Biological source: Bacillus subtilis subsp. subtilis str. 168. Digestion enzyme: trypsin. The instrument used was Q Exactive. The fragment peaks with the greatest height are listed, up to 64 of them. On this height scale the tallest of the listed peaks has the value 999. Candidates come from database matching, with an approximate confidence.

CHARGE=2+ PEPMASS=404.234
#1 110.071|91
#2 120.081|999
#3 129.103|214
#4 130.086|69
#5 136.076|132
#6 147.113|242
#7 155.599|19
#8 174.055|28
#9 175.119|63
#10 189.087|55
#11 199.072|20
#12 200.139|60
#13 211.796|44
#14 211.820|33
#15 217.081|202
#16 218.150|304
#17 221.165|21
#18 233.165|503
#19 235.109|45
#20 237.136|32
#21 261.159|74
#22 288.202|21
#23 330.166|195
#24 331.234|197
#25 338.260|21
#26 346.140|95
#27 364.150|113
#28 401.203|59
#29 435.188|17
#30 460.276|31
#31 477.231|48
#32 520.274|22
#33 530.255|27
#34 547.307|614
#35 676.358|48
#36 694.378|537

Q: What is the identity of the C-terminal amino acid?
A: K (lysine).

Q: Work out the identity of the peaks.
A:
mz,ion
147.113,y1
218.150,y2
331.234,y3
460.276,y4
547.307,y5
694.378,y6
261.159,b2
477.231,b4
129.103,y1-H2O
130.086,y1-NH3
200.139,y2-H2O
233.165,a2
189.087,internal SE-CO
199.072,internal SE-H2O
217.081,internal SE
235.109,internal FS
330.166,internal SEL
346.140,internal FSE-H2O
364.150,internal FSE
401.203,internal SELA
120.081,imm. F

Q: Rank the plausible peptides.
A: IFSELAK [firm]

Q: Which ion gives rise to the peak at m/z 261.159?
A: It is b2 at m/z 261.159: the first 2 residues (IF), charge 1+.

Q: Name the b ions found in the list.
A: b2 and b4.